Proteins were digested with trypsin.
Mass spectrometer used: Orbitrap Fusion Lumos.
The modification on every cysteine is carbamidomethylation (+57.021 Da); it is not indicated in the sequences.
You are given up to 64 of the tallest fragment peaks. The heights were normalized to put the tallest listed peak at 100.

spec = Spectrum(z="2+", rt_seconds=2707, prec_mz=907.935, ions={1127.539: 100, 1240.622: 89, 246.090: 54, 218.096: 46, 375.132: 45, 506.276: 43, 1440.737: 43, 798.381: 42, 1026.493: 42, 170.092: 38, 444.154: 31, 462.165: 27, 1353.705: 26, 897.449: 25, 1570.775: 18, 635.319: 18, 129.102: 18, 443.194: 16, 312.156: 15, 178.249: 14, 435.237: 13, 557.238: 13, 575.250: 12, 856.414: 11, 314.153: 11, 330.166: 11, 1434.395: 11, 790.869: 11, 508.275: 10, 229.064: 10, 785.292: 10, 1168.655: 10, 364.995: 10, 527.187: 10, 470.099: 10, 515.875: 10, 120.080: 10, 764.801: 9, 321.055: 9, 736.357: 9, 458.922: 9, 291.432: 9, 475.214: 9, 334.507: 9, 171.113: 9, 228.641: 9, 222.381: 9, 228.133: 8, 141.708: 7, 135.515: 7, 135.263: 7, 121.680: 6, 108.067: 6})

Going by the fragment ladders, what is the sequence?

The precursor at m/z 907.935 with charge 2+ has a neutral mass of 1813.855 Da.

y series from the C-terminal end, starting value H2O + H+ (19.018):
y(n) 435.237: +416.219 = an unread stretch
y(n) 506.276: +71.039 = A
y(n) 635.319: +129.043 = E
y(n) 798.381: +163.062 = Y
y(n) 897.449: +99.068 = V
y(n) 1026.493: +129.044 = E
y(n) 1127.539: +101.046 = T
y(n) 1240.622: +113.083 = L/I
y(n) 1353.705: +113.083 = L/I
y(n) 1440.737: +87.032 = S
Last y ion to MH+: 374.13 = an unread stretch

b series read N-terminus first; origin at a proton (1.007):
b2 246.090: +245.083 = a gap that fits M + N (order open)
b3 375.132: +129.042 = E
b4 462.165: +87.033 = S
b5 575.250: +113.085 = L/I

Combined: (245.083 Da)ESLLTEVYEA(416.219 Da). These steps give only the mass of each gap. Any L could be I.

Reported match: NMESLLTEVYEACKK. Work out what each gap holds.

NM accounts for the 245.083 gap (calc. 245.083).
C(+57.02)KK accounts for the 416.219 gap (calc. 416.221).
Calculated mass 1813.859 Da; observed 1813.855 Da.

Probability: 99%
Peaks accounted for: 129.10 [y1-H2O], 218.10 [a2], 229.06 [b2-NH3], 246.09 [b2], 312.16 [internal-ESL-H2O], 330.17 [internal-ESL], 375.13 [b3], 435.24 [y3], 444.15 [b4-H2O], 462.17 [b4], 506.28 [y4], 557.24 [b5-H2O], 575.25 [b5], 635.32 [y5], 798.38 [y6], 897.45 [y7], 1026.49 [y8], 1127.54 [y9], 1240.62 [y10], 1353.71 [y11], 1440.74 [y12]